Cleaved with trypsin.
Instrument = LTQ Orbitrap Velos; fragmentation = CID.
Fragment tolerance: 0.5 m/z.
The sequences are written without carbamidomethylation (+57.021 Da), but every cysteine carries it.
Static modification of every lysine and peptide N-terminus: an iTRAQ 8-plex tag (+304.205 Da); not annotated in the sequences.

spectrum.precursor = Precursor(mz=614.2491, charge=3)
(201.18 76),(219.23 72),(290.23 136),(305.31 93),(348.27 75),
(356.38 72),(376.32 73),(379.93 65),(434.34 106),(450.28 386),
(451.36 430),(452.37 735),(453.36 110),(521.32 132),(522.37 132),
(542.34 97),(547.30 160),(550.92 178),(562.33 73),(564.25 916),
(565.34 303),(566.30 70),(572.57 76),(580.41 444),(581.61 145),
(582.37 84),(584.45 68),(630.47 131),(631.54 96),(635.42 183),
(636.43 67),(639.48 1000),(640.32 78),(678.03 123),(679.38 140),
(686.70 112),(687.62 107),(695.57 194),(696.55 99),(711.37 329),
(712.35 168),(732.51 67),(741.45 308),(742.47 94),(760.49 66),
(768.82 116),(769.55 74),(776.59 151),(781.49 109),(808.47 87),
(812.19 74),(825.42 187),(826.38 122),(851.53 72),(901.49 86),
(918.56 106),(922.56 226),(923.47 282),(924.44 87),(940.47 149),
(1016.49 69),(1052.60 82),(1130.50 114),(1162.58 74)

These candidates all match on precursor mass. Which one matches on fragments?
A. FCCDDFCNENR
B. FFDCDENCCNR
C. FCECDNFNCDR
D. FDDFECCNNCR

Result: C, FCECDNFNCDR. Matches (b and y ions) = 2 for A, 4 for B, 14 for C and 3 for D.

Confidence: confident
Assignments: 290.23 = y2, 356.38 = y5++, 450.28 = y3, 451.36 = b4++, 452.37 = b1, 453.36 = b1 13C, 547.30 = y4-NH3, 550.92 = y8++, 564.25 = y4, 565.34 = y4 13C, 584.45 = a2, 630.47 = b7-H2O++, 639.48 = b7++, 695.57 = y10++, 711.37 = y5, 712.35 = y5 13C, 741.45 = b3, 742.47 = b3 13C, 776.59 = b9++, 825.42 = y6, 826.38 = y6 13C, 901.49 = b4, 940.47 = y7, 1016.49 = b5, 1130.50 = b6